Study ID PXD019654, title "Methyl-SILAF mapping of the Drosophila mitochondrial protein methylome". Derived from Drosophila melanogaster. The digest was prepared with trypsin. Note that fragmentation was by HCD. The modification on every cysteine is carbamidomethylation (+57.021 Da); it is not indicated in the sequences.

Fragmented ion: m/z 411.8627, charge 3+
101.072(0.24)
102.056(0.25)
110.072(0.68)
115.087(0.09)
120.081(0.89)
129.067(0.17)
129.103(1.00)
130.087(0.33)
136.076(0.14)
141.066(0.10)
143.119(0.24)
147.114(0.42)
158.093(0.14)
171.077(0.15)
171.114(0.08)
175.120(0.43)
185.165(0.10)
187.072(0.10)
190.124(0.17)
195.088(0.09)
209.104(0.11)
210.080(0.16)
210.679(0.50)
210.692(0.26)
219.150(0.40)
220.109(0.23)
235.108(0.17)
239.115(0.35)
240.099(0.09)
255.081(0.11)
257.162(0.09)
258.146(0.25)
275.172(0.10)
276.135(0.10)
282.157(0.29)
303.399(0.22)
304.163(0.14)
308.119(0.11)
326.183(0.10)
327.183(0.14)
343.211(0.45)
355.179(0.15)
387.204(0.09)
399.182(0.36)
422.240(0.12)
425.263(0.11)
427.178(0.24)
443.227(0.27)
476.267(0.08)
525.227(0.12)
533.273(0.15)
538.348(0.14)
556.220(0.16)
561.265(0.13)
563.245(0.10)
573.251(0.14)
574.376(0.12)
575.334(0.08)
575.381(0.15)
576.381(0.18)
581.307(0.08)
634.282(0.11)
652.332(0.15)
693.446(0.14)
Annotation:
m/z 147.11: y1
m/z 275.17: y2
m/z 422.24: y3
m/z 239.12: b2
m/z 427.18: b4
m/z 556.22: b5
m/z 129.10: y1-H2O
m/z 130.09: y1-NH3
m/z 257.16: y2-H2O
m/z 258.15: y2-NH3
m/z 533.27: y4-NH3
m/z 399.18: a4
m/z 101.07: imm(Q)
m/z 102.06: imm(E)
m/z 110.07: imm(H)
m/z 120.08: imm(F)
Putative peptide: HTMGEQQFQK
Confidence: 0.99
Formula: C52H80N16O17S | Monoisotopic mass: 1232.5608 Da | Mass error: +4.4 ppm | Intensity explained: 42% | Cleavages seen: 6 of 9 | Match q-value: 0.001 | Taxon: Drosophila melanogaster | Measured neutral mass: 1232.566 Da